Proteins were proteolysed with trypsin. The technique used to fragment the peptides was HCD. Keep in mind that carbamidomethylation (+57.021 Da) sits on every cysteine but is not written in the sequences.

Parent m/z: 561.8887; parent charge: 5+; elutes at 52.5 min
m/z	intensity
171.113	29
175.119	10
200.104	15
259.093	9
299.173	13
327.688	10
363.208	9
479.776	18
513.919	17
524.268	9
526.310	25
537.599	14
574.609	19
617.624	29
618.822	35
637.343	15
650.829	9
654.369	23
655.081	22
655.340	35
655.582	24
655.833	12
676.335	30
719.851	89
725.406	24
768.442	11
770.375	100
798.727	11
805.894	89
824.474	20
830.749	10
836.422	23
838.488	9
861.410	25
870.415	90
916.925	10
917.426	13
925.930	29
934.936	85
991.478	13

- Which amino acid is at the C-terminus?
  Arginine, R.

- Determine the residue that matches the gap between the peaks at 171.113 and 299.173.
  With a residue mass of 128.059, glutamine (Q) matches the gap of 128.060.

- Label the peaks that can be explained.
  b2 171.11, y1 175.12, int(AQ) 200.10, int(EE) 259.09, b3 299.17, y7(2+) 479.78, y12(3+) 513.92, int(QIRQ) 526.31, y13(3+) 537.60, y9(2+) 618.82, y10(2+) 676.34, y11(2+) 719.85, y12(2+) 770.38, y19(3+) 798.73, y13(2+) 805.89, b7 824.47, y20(3+) 836.42, y14-18(2+) 861.41, y14(2+) 870.42, y15-18(2+) 925.93, y15(2+) 934.94, y16(2+) 991.48

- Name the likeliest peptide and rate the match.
  VAQIRQQIEEATSDYDREKLQER, very high

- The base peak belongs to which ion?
  Peak at m/z 770.375, assigned y12(2+): the last 12 residues (TSDYDREKLQER), charge 2+.